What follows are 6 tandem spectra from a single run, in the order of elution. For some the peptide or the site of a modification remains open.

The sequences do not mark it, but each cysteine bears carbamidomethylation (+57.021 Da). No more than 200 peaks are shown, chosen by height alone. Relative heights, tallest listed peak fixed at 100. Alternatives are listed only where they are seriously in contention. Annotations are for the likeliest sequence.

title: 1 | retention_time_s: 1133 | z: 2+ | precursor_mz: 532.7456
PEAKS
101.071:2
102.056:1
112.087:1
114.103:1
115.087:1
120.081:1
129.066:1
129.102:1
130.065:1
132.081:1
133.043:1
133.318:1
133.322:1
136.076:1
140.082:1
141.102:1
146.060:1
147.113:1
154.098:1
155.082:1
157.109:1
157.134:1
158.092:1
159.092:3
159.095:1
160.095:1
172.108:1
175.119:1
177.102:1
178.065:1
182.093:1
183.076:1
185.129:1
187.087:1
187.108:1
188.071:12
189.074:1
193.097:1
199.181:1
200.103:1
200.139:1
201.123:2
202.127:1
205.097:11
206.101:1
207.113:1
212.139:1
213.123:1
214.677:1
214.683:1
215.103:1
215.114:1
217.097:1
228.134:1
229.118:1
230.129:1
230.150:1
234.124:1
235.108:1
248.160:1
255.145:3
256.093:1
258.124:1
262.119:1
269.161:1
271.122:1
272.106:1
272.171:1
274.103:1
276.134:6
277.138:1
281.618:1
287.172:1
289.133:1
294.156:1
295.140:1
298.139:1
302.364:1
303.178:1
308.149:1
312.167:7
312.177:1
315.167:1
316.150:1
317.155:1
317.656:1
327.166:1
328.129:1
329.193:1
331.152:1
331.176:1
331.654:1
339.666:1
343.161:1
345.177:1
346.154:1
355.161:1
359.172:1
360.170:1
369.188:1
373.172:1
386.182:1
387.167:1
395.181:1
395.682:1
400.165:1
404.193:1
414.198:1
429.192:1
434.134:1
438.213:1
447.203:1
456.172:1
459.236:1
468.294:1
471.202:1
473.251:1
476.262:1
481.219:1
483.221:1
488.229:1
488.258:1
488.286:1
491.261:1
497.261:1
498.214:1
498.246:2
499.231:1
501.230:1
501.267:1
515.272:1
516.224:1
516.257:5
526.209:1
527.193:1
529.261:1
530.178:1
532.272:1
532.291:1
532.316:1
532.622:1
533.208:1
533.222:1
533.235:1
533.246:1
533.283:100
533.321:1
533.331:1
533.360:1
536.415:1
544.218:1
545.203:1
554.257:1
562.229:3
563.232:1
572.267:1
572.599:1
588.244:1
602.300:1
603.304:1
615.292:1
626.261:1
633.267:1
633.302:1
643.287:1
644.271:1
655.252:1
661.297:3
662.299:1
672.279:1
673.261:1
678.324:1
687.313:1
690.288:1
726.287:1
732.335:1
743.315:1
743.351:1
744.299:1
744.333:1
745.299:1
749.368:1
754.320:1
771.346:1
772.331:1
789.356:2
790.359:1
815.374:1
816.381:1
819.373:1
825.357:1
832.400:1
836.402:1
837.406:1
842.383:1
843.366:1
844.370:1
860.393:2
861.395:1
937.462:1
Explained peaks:
| m/z | ion |
|---|---|
| 205.097 | y1 |
| 276.134 | y2 |
| 404.193 | y3 |
| 289.133 | b2 |
| 346.154 | b3 |
| 447.203 | b4 |
| 562.229 | b5 |
| 281.618 | b5++ |
| 661.297 | b6 |
| 331.152 | b6++ |
| 789.356 | b7 |
| 395.181 | b7++ |
| 860.393 | b8 |
| 187.087 | y1-H2O |
| 258.124 | y2-H2O |
| 386.182 | y3-H2O |
| 387.167 | y3-NH3 |
| 271.122 | b2-H2O |
| 272.106 | b2-NH3 |
| 429.192 | b4-H2O |
| 215.103 | b4-H2O++ |
| 544.218 | b5-H2O |
| 545.203 | b5-NH3 |
| 643.287 | b6-H2O |
| 644.271 | b6-NH3 |
| 771.346 | b7-H2O |
| 772.331 | b7-NH3 |
| 842.383 | b8-H2O |
| 843.366 | b8-NH3 |
| 133.043 | a1 |
| 633.302 | a6 |
| 832.400 | a8 |
| 256.093 | internal GTD-H2O |
| 269.161 | internal KGT-H2O |
| 274.103 | internal GTD |
| 287.172 | internal KGT |
| 298.139 | internal TDV-H2O |
| 316.150 | internal TDV |
| 343.161 | internal DVQ |
| 373.172 | internal GTDV |
| 414.198 | internal DVQA |
| 101.071 | imm. Q |
| 159.092 | imm. W |
| 160.095 | imm. W M+1 |
| 206.101 | y1 M+1 |
| 277.138 | y2 M+1 |
| 331.654 | b6++ M+1 |
| 395.682 | b7++ M+1 |
| 563.232 | b5 M+1 |
| 662.299 | b6 M+1 |
| 790.359 | b7 M+1 |
| 844.370 | b8-NH3 M+1 |
| 861.395 | b8 M+1 |
First choice: CKGTDVQAW - 0.98
Mods: only the fixed ones
Matched intensity: 21%
Protein: Lysozyme C (LYZ, P00698)
Cleavage: one end was not made by the enzyme
Stretches of unproven order: C1-K2

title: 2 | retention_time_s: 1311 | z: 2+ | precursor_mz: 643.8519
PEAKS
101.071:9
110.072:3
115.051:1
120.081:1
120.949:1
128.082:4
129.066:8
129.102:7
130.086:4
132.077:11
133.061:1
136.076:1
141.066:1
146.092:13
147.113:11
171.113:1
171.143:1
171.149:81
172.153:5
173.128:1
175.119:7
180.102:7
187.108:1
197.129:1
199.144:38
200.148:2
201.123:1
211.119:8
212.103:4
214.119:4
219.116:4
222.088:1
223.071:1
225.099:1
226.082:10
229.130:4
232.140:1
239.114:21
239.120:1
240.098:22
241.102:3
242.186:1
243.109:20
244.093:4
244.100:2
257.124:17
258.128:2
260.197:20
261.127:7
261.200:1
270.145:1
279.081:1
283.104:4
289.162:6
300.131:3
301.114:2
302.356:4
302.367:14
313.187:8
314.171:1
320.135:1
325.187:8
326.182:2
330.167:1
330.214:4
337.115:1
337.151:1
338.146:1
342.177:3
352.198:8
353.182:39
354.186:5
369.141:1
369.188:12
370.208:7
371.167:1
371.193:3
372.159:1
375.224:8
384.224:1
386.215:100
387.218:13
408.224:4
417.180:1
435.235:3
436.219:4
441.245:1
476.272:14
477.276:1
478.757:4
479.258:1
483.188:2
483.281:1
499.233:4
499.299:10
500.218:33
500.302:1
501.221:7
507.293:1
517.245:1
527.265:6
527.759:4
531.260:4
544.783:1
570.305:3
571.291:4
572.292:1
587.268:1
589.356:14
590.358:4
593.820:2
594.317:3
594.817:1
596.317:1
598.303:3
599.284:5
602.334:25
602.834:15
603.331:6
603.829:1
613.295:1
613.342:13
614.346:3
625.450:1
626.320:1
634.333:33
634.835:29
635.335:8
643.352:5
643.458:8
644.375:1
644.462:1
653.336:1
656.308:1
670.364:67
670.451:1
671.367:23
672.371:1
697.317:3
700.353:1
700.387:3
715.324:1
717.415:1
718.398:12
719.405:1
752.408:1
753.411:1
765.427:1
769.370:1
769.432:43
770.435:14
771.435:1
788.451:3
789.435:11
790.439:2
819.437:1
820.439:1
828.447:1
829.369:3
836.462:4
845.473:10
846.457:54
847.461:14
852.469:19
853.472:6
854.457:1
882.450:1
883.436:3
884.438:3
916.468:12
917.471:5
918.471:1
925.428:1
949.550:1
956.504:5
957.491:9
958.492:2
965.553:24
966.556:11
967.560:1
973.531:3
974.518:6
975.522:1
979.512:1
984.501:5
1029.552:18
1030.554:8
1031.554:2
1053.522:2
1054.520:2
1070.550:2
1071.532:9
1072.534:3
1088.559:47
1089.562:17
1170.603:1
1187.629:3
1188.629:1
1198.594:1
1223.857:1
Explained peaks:
| m/z | ion |
|---|---|
| 147.113 | y1 |
| 260.197 | y2 |
| 375.224 | y3 |
| 476.272 | y4 |
| 589.356 | y5 |
| 718.398 | y6 |
| 789.435 | y7 |
| 846.457 | y8 |
| 974.518 | y9 |
| 1088.559 | y10 |
| 544.783 | y10++ |
| 1187.629 | y11 |
| 594.317 | y11++ |
| 199.144 | b2 |
| 313.187 | b3 |
| 441.245 | b4 |
| 129.102 | y1-H2O |
| 130.086 | y1-NH3 |
| 242.186 | y2-H2O |
| 700.387 | y6-H2O |
| 386.215 | y7-H2O++ |
| 828.447 | y8-H2O |
| 956.504 | y9-H2O |
| 957.491 | y9-NH3 |
| 478.757 | y9-H2O++ |
| 1070.550 | y10-H2O |
| 1071.532 | y10-NH3 |
| 1170.603 | y11-NH3 |
| 171.149 | a2 |
| 257.124 | internal QGA |
| 300.131 | internal NQG |
| 314.171 | internal AQ[+0.9840]L |
| 330.167 | internal LTD |
| 342.177 | internal VNQ |
| 371.167 | internal NQGA |
| 371.193 | internal GAQ[+0.9840]L |
| 101.071 | imm. Q |
| 172.153 | a2 M+1 |
| 200.148 | b2 M+1 |
| 258.128 | internal QGA M+1 |
| 261.200 | y2 M+1 |
| 477.276 | y4 M+1 |
| 479.258 | y9-H2O++ M+1 |
| 590.358 | y5 M+1 |
| 594.817 | y11++ M+1 |
| 719.405 | y6 M+1 |
| 790.439 | y7 M+1 |
| 847.461 | y8 M+1 |
| 958.492 | y9-NH3 M+1 |
| 975.522 | y9 M+1 |
| 1072.534 | y10-NH3 M+1 |
| 1089.562 | y10 M+1 |
| 1188.629 | y11 M+1 |
First choice: VVNQGAQ[+0.9840]LTDLK - 0.99
Mods: deamidation on Q7
Matched intensity: 39%
Stretches of unproven order: none

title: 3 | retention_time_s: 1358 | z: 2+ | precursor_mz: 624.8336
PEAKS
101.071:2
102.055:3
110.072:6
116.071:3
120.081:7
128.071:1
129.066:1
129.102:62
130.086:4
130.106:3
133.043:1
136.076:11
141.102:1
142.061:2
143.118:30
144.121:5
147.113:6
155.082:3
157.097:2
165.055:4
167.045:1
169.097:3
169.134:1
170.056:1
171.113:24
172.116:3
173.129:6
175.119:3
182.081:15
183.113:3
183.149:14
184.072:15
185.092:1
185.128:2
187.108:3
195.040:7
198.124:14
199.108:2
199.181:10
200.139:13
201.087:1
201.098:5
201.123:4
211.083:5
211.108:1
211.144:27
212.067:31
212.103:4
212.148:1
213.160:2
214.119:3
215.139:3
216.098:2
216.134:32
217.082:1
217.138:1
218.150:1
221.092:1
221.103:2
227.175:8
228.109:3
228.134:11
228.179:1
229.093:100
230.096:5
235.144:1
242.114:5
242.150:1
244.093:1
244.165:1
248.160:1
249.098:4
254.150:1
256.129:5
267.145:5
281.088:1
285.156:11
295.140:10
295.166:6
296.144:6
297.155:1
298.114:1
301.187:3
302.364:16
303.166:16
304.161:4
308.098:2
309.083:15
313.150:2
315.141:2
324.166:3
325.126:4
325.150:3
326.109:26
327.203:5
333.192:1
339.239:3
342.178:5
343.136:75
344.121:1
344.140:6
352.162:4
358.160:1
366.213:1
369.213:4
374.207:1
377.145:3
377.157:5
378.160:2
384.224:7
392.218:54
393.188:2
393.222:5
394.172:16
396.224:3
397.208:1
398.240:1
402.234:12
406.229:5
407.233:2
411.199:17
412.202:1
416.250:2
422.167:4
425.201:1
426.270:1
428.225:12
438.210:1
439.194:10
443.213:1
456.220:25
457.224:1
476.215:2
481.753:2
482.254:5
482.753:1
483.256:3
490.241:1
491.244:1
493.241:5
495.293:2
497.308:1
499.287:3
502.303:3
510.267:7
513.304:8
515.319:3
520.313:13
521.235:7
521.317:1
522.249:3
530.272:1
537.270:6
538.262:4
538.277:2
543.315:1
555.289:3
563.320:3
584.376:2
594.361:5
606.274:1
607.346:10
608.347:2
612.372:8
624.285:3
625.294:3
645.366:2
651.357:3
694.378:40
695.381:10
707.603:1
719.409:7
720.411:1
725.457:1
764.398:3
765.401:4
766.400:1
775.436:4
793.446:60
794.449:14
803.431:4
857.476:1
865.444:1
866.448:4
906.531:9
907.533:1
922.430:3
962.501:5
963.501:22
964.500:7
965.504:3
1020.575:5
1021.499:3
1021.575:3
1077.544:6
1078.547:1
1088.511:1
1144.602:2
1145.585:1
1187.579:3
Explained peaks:
| m/z | ion |
|---|---|
| 147.113 | y1 |
| 248.160 | y2 |
| 406.229 | y4 |
| 537.270 | y5 |
| 764.398 | y7 |
| 865.444 | y8 |
| 962.501 | y9 |
| 481.753 | y9++ |
| 171.113 | b2 |
| 285.156 | b3 |
| 129.102 | y1-H2O |
| 130.086 | y1-NH3 |
| 267.145 | b3-H2O |
| 143.118 | a2 |
| 130.106 | y1-H2O M+1 |
| 144.121 | a2 M+1 |
| 172.116 | b2 M+1 |
| 407.233 | y4 M+1 |
| 482.254 | y9++ M+1 |
| 482.753 | y9++ M+2 |
| 538.277 | y5 M+1 |
| 765.401 | y7 M+1 |
| 766.400 | y7 M+2 |
| 866.448 | y8 M+1 |
| 963.501 | y9 M+1 |
| 964.500 | y9 M+2 |
| 965.504 | y9 M+3 |
First choice: AVNPTNIMGTTK with an M+2 precursor - 0.70; else anything else - 0.30

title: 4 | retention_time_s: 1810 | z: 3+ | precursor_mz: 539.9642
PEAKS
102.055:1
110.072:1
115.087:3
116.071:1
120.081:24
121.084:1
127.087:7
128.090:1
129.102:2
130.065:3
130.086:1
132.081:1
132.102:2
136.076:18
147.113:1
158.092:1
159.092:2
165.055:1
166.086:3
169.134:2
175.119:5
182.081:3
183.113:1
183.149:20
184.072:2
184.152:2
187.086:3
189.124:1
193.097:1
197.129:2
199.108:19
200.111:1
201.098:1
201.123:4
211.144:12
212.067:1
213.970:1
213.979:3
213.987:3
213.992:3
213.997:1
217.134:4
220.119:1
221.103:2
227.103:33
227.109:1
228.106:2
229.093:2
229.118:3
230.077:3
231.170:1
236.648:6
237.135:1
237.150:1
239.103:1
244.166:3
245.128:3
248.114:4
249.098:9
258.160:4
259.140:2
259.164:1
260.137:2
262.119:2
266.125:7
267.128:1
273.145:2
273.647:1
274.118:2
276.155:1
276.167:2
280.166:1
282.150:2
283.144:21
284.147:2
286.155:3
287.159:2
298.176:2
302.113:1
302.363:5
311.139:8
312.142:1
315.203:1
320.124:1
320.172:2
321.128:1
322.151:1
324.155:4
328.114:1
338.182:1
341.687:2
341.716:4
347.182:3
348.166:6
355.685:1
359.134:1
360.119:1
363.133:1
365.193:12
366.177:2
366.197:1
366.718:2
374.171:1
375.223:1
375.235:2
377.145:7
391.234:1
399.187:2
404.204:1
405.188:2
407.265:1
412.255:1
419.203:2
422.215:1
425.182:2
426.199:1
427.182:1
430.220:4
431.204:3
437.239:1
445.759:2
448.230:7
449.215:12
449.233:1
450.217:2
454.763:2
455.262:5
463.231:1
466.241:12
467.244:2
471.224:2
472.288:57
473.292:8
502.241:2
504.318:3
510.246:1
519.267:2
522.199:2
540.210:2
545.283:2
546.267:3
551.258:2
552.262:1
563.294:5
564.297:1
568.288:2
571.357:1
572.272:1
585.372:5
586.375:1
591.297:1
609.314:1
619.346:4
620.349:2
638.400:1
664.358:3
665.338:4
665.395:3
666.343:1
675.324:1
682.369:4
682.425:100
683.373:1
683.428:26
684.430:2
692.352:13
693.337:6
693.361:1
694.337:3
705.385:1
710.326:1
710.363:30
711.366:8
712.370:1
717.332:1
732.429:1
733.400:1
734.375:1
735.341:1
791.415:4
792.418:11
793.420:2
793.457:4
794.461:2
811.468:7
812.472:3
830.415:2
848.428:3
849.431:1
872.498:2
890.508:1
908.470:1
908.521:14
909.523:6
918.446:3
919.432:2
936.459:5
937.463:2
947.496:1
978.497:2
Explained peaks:
| m/z | ion |
|---|---|
| 175.119 | y1 |
| 276.167 | y2 |
| 375.235 | y3 |
| 472.288 | y4 |
| 236.648 | y4++ |
| 585.372 | y5 |
| 682.425 | y6 |
| 341.716 | y6++ |
| 811.468 | y7 |
| 908.521 | y8 |
| 454.763 | y8++ |
| 266.125 | b2 |
| 365.193 | b3 |
| 466.241 | b4 |
| 563.294 | b5 |
| 282.150 | b5++ |
| 710.363 | b6 |
| 355.685 | b6++ |
| 936.459 | b8 |
| 158.092 | y1-NH3 |
| 259.140 | y2-NH3 |
| 455.262 | y4-NH3 |
| 665.395 | y6-NH3 |
| 793.457 | y7-H2O |
| 890.508 | y8-H2O |
| 445.759 | y8-H2O++ |
| 248.114 | b2-H2O |
| 249.098 | b2-NH3 |
| 347.182 | b3-H2O |
| 348.166 | b3-NH3 |
| 448.230 | b4-H2O |
| 449.215 | b4-NH3 |
| 545.283 | b5-H2O |
| 546.267 | b5-NH3 |
| 273.145 | b5-H2O++ |
| 692.352 | b6-H2O |
| 693.337 | b6-NH3 |
| 918.446 | b8-H2O |
| 919.432 | b8-NH3 |
| 682.369 | a6 |
| 169.134 | internal PV-CO |
| 183.113 | internal VT-H2O |
| 183.149 | internal PL-CO |
| 197.129 | internal PV |
| 199.108 | internal TP |
| 201.123 | internal VT |
| 211.144 | internal PL |
| 217.134 | internal PF-CO |
| 227.103 | internal PE |
| 237.135 | internal HV |
| 245.128 | internal PF |
| 280.166 | internal VTP-H2O |
| 298.176 | internal VTP |
| 320.172 | internal HVT-H2O |
| 324.155 | internal PEP |
| 338.182 | internal HVT |
| 374.171 | internal FPE |
| 407.265 | internal PLPV |
| 437.239 | internal PEPL |
| 471.224 | internal PFPE |
| 102.055 | imm. E |
| 110.072 | imm. H |
| 120.081 | imm. F |
| 121.084 | imm. F M+1 |
| 184.152 | internal PL-CO M+1 |
| 200.111 | internal TP M+1 |
| 228.106 | internal PE M+1 |
| 237.150 | y4++ M+1 |
| 267.128 | b2 M+1 |
| 273.647 | b5-H2O++ M+1 |
| 366.197 | b3 M+1 |
| 449.233 | b4-H2O M+1 |
| 450.217 | b4-NH3 M+1 |
| 467.244 | b4 M+1 |
| 473.292 | y4 M+1 |
| 564.297 | b5 M+1 |
| 586.375 | y5 M+1 |
| 683.373 | a6 M+1 |
| 683.428 | y6 M+1 |
| 684.430 | y6 M+2 |
| 693.361 | b6-H2O M+1 |
| 694.337 | b6-NH3 M+1 |
| 711.366 | b6 M+1 |
| 712.370 | b6 M+2 |
| 794.461 | y7-H2O M+1 |
| 812.472 | y7 M+1 |
| 909.523 | y8 M+1 |
| 937.463 | b8 M+1 |
First choice: QHVTPFPEPLPVTR - 0.99
Mods: none
Matched intensity: 71%
Protein: Putative copper efflux ATPase (copA2, Q8RNQ3)
Cleavage: one end was not made by the enzyme
Stretches of unproven order: Q1-H2

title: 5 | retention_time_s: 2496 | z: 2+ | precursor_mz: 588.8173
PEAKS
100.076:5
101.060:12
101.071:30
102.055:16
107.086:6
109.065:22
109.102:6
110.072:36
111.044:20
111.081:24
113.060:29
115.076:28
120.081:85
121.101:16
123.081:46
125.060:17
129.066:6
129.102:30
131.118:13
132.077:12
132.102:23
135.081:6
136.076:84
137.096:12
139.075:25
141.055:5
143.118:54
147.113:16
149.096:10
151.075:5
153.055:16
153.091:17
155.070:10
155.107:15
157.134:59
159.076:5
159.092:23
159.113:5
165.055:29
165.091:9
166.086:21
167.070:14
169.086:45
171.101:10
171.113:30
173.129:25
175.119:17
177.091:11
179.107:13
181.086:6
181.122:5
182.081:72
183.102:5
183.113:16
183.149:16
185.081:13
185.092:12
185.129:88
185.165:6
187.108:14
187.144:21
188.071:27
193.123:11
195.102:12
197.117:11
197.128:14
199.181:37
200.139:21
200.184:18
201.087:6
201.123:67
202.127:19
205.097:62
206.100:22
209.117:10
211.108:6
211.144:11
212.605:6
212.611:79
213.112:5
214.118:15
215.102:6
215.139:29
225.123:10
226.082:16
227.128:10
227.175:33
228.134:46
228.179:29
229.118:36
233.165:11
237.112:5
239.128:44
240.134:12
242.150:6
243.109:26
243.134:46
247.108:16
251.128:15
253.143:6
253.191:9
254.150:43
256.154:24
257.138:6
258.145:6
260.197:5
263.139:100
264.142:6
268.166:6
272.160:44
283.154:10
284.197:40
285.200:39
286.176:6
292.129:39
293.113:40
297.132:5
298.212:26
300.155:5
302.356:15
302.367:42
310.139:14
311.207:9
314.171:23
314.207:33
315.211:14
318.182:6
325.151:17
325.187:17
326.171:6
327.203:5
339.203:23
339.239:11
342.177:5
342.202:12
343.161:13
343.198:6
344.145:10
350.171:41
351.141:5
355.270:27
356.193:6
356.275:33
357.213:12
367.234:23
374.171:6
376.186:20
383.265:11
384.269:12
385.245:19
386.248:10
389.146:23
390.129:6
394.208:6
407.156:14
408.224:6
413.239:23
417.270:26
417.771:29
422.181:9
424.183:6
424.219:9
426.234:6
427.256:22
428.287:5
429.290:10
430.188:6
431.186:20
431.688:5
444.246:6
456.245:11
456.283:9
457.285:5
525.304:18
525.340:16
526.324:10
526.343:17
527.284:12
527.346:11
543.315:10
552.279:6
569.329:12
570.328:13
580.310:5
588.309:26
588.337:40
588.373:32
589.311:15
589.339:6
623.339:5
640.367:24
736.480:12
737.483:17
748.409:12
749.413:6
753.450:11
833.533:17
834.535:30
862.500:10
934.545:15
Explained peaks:
| m/z | ion |
|---|---|
| 182.081 | y1 |
| 310.139 | y2 |
| 424.183 | y3 |
| 185.129 | b2 |
| 298.212 | b3 |
| 427.256 | b4 |
| 526.324 | b5 |
| 640.367 | b6 |
| 753.450 | b7 |
| 292.129 | y2-H2O |
| 293.113 | y2-NH3 |
| 407.156 | y3-NH3 |
| 623.339 | b6-NH3 |
| 157.134 | a2 |
| 101.071 | imm. Q |
| 102.055 | imm. E |
| 136.076 | imm. Y |
First choice: LAIEVNLNQY - 0.85; else anything else - 0.15
Mods: none
Matched intensity: 15%
Cleavage: one end was not made by the enzyme
Stretches of unproven order: L1-A2

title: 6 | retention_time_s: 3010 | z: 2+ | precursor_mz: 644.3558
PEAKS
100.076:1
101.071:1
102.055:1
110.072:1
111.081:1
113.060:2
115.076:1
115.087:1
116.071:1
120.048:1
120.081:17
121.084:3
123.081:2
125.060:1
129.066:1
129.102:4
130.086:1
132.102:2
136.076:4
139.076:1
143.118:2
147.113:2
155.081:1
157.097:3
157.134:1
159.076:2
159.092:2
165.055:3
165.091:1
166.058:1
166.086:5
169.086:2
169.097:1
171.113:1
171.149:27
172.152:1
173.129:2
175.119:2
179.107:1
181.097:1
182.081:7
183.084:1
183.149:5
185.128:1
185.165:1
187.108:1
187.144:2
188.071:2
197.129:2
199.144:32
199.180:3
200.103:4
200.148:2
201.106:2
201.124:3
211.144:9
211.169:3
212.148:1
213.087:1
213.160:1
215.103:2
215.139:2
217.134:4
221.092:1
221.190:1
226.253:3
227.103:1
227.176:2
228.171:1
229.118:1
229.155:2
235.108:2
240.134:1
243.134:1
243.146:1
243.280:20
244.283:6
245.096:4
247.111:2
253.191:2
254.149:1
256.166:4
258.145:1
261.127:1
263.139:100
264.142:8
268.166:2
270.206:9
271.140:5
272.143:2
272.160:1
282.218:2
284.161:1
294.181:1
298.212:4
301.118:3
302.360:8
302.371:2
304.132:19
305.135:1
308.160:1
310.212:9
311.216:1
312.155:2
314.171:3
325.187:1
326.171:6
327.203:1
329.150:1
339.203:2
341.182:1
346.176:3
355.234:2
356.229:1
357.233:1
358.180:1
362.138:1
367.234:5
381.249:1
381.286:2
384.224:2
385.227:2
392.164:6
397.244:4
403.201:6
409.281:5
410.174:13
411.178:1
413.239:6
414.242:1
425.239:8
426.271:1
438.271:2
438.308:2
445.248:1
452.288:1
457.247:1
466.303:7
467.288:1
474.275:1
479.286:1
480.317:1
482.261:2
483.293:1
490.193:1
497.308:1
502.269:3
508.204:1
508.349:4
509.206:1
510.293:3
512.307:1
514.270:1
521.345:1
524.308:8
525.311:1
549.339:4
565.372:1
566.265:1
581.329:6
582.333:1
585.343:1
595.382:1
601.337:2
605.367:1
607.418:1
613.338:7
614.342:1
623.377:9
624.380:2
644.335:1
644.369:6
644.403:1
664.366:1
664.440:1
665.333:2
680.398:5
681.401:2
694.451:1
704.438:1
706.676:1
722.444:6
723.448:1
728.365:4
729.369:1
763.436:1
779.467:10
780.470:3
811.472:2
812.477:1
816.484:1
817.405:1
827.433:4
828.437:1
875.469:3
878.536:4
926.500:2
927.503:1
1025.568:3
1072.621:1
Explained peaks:
| m/z | ion |
|---|---|
| 166.086 | y1 |
| 263.139 | y2 |
| 410.174 | y3 |
| 566.265 | y5 |
| 665.333 | y6 |
| 875.469 | y8 |
| 199.144 | b2 |
| 298.212 | b3 |
| 413.239 | b4 |
| 510.293 | b5 |
| 623.377 | b6 |
| 722.444 | b7 |
| 779.467 | b8 |
| 878.536 | b9 |
| 1025.568 | b10 |
| 346.176 | y3-CH4SO |
| 392.164 | y3-H2O |
| 445.248 | y4-CH4SO |
| 502.269 | y5-CH4SO |
| 601.337 | y6-CH4SO |
| 811.472 | y8-CH4SO |
| 926.500 | y9-CH4SO |
| 605.367 | b6-H2O |
| 704.438 | b7-H2O |
| 171.149 | a2 |
| 595.382 | a6 |
| 694.451 | a7 |
| 129.102 | internal VG-CO |
| 157.097 | internal VG |
| 183.149 | internal PL-CO |
| 185.165 | internal LV-CO |
| 187.108 | internal VD-CO |
| 211.144 | internal PL |
| 213.087 | internal DP |
| 213.160 | internal LV |
| 215.103 | internal VD |
| 245.096 | internal M[+15.9949]P |
| 247.111 | internal VM[+15.9949] |
| 256.166 | internal VGV |
| 304.132 | internal GVM[+15.9949] |
| 310.212 | internal PLV |
| 312.155 | internal VDP |
| 314.171 | internal VVD |
| 326.171 | internal DPL |
| 367.234 | internal PLVG |
| 403.201 | internal VGVM[+15.9949] |
| 425.239 | internal VDPL |
| 466.303 | internal PLVGV |
| 613.338 | internal PLVGVM[+15.9949] |
| 120.081 | imm. F |
| 121.084 | imm. F M+1 |
| 172.152 | a2 M+1 |
| 200.148 | b2 M+1 |
| 212.148 | internal PL M+1 |
| 264.142 | y2 M+1 |
| 305.135 | internal GVM[+15.9949] M+1 |
| 311.216 | internal PLV M+1 |
| 411.178 | y3 M+1 |
| 414.242 | b4 M+1 |
| 614.342 | internal PLVGVM[+15.9949] M+1 |
| 624.380 | b6 M+1 |
| 723.448 | b7 M+1 |
| 780.470 | b8 M+1 |
| 812.477 | y8-CH4SO M+1 |
| 927.503 | y9-CH4SO M+1 |
First choice: VVVDPLVGVM[+15.9949]PF - 0.99
Mods: oxidation on M10
Matched intensity: 61%
Protein: Succinate--CoA ligase [ADP-forming] subunit beta (sucC, Q5X7K6)
Cleavage: one end was not made by the enzyme
Stretches of unproven order: none

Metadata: The sample comes from Legionella pneumophila. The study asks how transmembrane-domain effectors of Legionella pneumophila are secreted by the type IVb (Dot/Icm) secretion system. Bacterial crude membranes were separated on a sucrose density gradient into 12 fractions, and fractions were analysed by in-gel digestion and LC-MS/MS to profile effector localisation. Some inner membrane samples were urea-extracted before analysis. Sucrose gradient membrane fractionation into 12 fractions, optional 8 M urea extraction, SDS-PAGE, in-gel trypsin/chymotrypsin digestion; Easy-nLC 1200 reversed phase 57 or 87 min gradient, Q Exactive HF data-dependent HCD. Proteins were digested with trypsin. The data were collected using HCD fragmentation.